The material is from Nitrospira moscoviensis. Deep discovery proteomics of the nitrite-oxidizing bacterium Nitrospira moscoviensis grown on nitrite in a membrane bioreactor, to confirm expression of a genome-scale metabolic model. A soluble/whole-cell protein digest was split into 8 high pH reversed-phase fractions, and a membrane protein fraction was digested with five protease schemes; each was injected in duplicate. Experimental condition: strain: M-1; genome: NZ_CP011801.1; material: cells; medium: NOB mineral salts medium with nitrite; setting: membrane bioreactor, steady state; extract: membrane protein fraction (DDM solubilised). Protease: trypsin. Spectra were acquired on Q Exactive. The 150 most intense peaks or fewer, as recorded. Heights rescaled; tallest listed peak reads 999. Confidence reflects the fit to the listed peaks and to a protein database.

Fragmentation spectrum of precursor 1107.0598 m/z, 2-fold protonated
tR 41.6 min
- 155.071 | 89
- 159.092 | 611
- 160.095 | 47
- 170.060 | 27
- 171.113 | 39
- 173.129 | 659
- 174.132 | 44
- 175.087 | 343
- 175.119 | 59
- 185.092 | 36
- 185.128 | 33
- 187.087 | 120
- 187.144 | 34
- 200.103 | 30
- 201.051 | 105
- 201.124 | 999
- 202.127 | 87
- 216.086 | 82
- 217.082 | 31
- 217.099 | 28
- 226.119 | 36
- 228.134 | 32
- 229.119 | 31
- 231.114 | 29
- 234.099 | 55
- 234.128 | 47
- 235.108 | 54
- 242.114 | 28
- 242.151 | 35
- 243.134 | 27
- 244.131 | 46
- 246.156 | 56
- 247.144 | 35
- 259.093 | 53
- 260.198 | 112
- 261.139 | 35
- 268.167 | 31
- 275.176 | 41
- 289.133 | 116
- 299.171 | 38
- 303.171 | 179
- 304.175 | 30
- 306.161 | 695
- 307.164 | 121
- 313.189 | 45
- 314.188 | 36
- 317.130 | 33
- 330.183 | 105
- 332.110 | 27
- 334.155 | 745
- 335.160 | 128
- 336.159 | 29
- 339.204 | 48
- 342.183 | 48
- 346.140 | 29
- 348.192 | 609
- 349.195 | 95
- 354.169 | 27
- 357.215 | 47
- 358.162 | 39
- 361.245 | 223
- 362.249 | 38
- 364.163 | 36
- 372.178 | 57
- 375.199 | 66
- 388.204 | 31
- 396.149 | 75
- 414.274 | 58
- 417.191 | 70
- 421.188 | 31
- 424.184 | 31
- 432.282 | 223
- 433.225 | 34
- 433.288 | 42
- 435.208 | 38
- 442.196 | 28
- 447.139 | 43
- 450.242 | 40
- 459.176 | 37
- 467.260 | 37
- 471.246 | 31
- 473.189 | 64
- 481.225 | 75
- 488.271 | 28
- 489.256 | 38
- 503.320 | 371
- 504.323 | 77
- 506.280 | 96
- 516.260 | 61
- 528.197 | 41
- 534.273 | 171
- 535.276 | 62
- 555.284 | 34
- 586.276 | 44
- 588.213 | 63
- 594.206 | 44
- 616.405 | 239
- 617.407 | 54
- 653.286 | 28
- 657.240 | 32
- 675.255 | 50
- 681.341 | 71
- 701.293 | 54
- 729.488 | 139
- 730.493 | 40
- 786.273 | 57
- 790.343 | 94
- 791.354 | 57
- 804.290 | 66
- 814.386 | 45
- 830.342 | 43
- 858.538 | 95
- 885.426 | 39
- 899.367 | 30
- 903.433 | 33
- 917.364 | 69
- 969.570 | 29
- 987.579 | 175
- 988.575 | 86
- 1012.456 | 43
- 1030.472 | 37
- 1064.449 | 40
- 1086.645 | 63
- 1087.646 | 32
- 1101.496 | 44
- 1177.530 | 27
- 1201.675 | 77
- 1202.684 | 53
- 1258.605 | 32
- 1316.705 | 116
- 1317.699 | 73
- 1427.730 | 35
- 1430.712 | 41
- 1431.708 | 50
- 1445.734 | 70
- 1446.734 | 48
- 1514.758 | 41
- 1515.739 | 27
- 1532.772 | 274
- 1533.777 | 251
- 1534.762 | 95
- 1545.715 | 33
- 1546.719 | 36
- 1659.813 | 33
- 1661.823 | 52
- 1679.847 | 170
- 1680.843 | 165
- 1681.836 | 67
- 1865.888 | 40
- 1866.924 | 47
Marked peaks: 201.124 = b2 | 334.155 = FW internal | 306.161 = FW-CO internal | 173.129 = a2 | 159.092 = imm. W | 348.192 = b3 | 503.320 = y5 | 1532.772 = y14 | 1533.777 = y14+i | 616.405 = y6 | 432.282 = y4 | 361.245 = y3 | 987.579 = y9 | 534.273 = b4 | 1679.847 = y15 | 1680.843 = y15+i | 729.488 = y7 | 335.160 = FW internal+i | 307.164 = FW-CO internal+i | 1316.705 = y12 | 260.198 = y2 | 330.183 = b3-H2O | 506.280 = a4 | 349.195 = b3+i | 858.538 = y8 | 202.127 = b2+i | 988.575 = y9+i | 1201.675 = y11 | 504.323 = y5+i | 481.225 = FWF internal | 1317.699 = y12+i | 681.341 = b5 | 1445.734 = y13 | 1681.836 = y15+2i | 473.189 = DVEE internal | 1086.645 = y10 | 535.276 = b4+i | 516.260 = b4-H2O | 414.274 = y4-H2O | 372.178 = EEL internal | 235.108 = FS internal | 617.407 = y6+i | 259.093 = EE internal | 1202.684 = y11+i | 1661.823 = y15-H2O | 1446.734 = y13+i | 357.215 = LAAT internal | 160.095 = imm. W+i | 244.131 = AAT internal | 174.132 = a2+i | 447.139 = SEDD internal | 433.288 = y4+i | 1514.758 = y14-H2O | 730.493 = y7+i | 358.162 = VEE internal | 362.249 = y3+i | 459.176 = EDDV internal | 226.119 = AAT-H2O internal | 1427.730 = y13-H2O | 247.144 = VF internal | 433.225 = VFW internal | 185.128 = LA internal | 1087.646 = y10+i | 229.119 = VE internal | 421.188 = WFS internal | 471.246 = VEEL internal | 217.082 = SE internal | 969.570 = y9-H2O | 336.159 = FW internal+2i | 217.099 = FS-H2O internal | 243.134 = EL internal | 332.110 = SED internal | 354.169 = EEL-H2O internal | 1515.739 = y14-NH3
Candidates: {"TVFWFSEDDVEELLAATLK": "99%"}
PTMs: none
Monoisotopic mass: 2212.0940 Da
Explained intensity: 71%
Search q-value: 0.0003
Protein's organism: Nitrospira moscoviensis
Residues whose order the peaks leave open: T1-V2, L18-K19